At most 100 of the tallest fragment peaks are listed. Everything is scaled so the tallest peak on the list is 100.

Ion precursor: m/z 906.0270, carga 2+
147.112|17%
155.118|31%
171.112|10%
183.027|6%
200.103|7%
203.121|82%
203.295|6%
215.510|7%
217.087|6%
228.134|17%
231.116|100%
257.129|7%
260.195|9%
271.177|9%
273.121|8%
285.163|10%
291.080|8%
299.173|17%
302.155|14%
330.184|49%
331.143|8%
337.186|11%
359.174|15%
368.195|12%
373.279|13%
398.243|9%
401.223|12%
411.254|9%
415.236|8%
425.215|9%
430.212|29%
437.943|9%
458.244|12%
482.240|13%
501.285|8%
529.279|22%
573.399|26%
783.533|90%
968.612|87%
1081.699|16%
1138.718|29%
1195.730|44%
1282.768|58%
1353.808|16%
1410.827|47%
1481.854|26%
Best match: VMVAGASGGIGQPLSLLLK 99%
Monoisotopic mass: 1810.0386 Da | Explained intensity: 80% | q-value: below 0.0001 | Protein match: Malate dehydrogenase, mitochondrial (LOC103509286, A0A3Q0IXQ7) | Organism: Diaphorina citri | Neutral mass: 1810.039 Da
Fragment matches: b2 at 231.12, y7 at 783.53, y9 at 968.61, a2 at 203.12, y13 at 1282.77, b3 at 330.18, y15 at 1410.83, y12 at 1195.73, y11 at 1138.72, y16 at 1481.85, y5 at 573.40, b6 at 529.28, y1 at 147.11, int(VAG) at 228.13, int(IGQ) at 299.17, y10 at 1081.70, y14 at 1353.81, int(MVAG) at 359.17, int(MVA) at 302.16, y3 at 373.28, b5 at 458.24, b4 at 401.22, int(VA) at 171.11, y2 at 260.20, a6 at 501.29, int(GASG) at 273.12, int(AGA) at 200.10

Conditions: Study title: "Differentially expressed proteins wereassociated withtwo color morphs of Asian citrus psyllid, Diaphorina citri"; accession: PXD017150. The sample under study is from Diaphorina citri. The digesting enzyme was trypsin. Mass spectrometer used: Q Exactive.